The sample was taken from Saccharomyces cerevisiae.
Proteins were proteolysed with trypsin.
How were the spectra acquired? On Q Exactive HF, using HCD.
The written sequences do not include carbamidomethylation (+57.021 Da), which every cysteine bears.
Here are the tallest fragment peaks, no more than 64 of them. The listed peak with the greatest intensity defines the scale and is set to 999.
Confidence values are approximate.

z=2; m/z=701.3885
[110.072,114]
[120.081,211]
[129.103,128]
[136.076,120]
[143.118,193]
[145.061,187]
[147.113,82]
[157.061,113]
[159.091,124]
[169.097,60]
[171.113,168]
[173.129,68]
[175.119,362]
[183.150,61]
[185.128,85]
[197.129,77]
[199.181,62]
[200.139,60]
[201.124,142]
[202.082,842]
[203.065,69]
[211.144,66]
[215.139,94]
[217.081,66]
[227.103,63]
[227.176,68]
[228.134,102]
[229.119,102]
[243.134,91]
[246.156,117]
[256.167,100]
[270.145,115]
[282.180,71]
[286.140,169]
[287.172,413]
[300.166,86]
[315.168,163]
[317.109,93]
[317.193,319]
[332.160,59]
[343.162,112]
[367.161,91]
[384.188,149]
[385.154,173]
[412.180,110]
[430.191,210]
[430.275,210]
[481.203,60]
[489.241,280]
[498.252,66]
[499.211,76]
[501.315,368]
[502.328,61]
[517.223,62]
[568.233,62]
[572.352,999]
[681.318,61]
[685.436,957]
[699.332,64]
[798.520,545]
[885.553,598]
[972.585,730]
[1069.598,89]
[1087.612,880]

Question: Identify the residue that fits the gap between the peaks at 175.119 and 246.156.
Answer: For a gap of 71.037, the match is alanine (A), with residue mass 71.037.

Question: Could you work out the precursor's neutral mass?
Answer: It comes to 1400.762 Da, via (m/z − 1.00728) × 2.

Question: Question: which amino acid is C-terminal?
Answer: Residue: arginine (R).

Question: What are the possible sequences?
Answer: SGGLDSSLIAAIAAR
Confidence: 99%

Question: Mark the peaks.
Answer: {"143.118": "internal GL-CO", "145.061": "b2", "171.113": "internal GL", "173.129": "internal SL-CO", "175.119": "y1", "185.128": "internal IA", "199.181": "internal LI-CO", "201.124": "internal SL", "202.082": "b3", "203.065": "internal DS", "227.176": "internal LI", "228.134": "internal GGL", "229.119": "internal LD", "246.156": "y2", "256.167": "internal IAA", "286.140": "internal GLD", "287.172": "a4", "300.166": "y3-NH3", "315.168": "b4", "317.193": "y3", "343.162": "internal GGLD", "412.180": "b5-H2O", "430.191": "b5", "430.275": "y4", "499.211": "b6-H2O", "501.315": "y5", "517.223": "b6", "572.352": "y6", "685.436": "y7", "699.332": "b8-H2O", "798.520": "y8", "885.553": "y9", "972.585": "y10", "1069.598": "y11-H2O", "1087.612": "y11"}